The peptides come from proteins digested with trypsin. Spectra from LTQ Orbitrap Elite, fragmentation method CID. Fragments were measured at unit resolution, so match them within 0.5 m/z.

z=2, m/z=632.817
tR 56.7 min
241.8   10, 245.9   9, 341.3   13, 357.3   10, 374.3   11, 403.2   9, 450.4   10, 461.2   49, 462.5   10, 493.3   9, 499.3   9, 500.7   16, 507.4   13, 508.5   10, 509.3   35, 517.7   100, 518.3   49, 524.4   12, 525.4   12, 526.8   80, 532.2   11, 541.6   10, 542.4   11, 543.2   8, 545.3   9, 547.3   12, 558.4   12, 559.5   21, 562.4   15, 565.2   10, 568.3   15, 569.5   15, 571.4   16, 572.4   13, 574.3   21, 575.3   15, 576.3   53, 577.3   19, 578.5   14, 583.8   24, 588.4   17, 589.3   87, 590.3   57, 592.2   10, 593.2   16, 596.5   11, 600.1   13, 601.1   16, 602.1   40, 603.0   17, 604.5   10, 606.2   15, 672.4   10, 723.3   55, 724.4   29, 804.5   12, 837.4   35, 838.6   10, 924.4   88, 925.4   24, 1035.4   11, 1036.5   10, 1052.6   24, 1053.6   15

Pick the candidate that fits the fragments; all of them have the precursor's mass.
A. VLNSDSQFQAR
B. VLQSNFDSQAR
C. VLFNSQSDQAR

B - VLQSNFDSQAR.

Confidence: almost certain, 99%
Peak assignments: 374.3 is y3, 461.2 is y4, 576.3 is y5, 723.3 is y6, 837.4 is y7, 924.4 is y8, 1052.6 is y9, 526.8 is y9^2+, 341.3 is b3, 542.4 is b5, 804.5 is b7, 577.3 is y5 M+1, 724.4 is y6 M+1, 925.4 is y8 M+1, 1053.6 is y9 M+1